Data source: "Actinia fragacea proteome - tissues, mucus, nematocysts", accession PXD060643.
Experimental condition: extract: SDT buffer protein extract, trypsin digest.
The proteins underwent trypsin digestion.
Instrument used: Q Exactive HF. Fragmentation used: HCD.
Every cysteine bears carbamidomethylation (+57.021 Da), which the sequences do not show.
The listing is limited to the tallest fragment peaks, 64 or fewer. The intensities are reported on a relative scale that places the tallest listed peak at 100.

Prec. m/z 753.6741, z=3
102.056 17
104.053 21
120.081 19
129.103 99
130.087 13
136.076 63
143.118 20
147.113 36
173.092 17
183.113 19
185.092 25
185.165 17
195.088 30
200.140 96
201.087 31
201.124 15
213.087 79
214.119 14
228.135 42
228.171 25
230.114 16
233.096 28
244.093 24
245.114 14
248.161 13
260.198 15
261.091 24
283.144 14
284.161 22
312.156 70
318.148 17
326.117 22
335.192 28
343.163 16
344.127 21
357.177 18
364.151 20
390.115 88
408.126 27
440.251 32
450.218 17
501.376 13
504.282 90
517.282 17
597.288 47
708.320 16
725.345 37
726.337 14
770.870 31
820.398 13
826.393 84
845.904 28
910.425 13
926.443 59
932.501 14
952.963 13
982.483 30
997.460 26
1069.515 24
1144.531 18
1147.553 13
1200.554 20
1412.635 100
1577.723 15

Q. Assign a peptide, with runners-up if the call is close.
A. EMM[Oxidation]PDVKPDMSGVTQFDSTK
Conf.: 98%

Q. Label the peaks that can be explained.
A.
y13: 1412.635
y1-H2O: 129.103
b3-H2O: 390.115
y7: 826.393
int. PD: 213.087
int. PDV: 312.156
y17++: 926.443
y5: 597.288
y6: 725.345
y1: 147.113
int. PDVK: 440.251
y14++: 770.870
y9: 982.483
a2: 233.096
y3: 335.192
b3: 408.126
int. PD-CO: 185.092
int. VK: 228.171
b2: 261.091
y10: 1069.515
immonium M: 104.053
b3-CH4SO: 344.127
y11: 1200.554
int. VT-H2O: 183.113
immonium F: 120.081
a1: 102.056
y4: 450.218
int. TQ: 230.114
y6-NH3: 708.320
int. VT: 201.124
y1-NH3: 130.087
y2: 248.161
y15++: 820.398